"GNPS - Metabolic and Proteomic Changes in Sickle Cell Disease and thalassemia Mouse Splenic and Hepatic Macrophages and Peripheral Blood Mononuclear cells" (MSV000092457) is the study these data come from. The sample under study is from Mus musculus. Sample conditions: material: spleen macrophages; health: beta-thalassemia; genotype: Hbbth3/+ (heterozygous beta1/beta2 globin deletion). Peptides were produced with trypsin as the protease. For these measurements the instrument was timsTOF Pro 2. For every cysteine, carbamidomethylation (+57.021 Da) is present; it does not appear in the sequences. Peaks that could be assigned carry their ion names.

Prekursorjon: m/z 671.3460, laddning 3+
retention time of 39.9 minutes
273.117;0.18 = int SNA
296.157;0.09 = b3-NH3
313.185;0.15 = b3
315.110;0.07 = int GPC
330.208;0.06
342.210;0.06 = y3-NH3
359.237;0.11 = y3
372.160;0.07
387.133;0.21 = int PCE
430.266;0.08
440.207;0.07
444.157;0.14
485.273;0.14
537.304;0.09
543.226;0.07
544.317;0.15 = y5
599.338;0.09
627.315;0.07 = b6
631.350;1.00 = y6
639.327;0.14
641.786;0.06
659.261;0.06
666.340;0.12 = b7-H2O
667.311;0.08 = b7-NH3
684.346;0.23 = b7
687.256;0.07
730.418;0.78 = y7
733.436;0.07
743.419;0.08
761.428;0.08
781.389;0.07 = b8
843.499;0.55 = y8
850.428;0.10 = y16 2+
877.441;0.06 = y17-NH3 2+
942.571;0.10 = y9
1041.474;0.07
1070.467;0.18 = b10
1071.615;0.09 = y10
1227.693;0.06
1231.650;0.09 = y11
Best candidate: QLAAGWGPCEVLVSNALAR, 99%
Monoisotopic mass: 2011.0309 Da; Cleavages seen: 11 of 18; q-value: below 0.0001; Protein: Lysosomal alpha-mannosidase (Man2b1, O09159); Residues: 464-482; Protein's organism: Mus musculus; Order not shown by the fragments: Q1-A3, A4-W6, N15-A16, L17-R19